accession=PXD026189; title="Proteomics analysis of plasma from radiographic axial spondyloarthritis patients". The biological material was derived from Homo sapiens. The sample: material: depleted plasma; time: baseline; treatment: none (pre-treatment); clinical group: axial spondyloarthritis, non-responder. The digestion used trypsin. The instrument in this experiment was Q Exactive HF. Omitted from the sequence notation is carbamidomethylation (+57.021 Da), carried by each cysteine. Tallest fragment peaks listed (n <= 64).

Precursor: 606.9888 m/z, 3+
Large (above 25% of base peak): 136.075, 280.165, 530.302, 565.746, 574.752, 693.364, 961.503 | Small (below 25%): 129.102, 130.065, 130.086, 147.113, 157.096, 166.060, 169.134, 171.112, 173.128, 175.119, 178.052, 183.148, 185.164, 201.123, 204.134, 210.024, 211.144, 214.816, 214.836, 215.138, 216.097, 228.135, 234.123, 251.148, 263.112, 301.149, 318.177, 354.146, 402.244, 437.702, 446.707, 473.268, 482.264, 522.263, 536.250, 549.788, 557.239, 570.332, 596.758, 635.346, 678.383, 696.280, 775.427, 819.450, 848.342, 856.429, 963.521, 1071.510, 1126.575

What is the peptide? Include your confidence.
PSLSHLLSQYYGAGVAR
Confidence: confident
Other candidates: nothing close

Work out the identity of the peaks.
* 530.302 = y6
* 136.075 = imm(Y)
* 280.165 = b3-H2O
* 693.364 = y7
* 251.148 = internal HL
* 175.119 = y1
* 856.429 = y8
* 963.521 = b9
* 402.244 = y4
* 1071.510 = y10
* 635.346 = b6
* 318.177 = b6(2+)
* 522.263 = b5
* 201.123 = internal SL
* 173.128 = internal SL-CO
* 216.097 = internal SQ
* 1126.575 = b10
* 482.264 = b9(2+)
* 157.096 = a2
* 171.112 = internal VA
* 228.135 = internal AGV

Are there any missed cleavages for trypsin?
None were missed.

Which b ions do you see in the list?
b5, b6, b9 and b10.

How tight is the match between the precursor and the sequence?
Theoretical m/z 606.9881; mass error +1.2 ppm.

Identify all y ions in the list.
y1, y4, y6, y7, y8 and y10.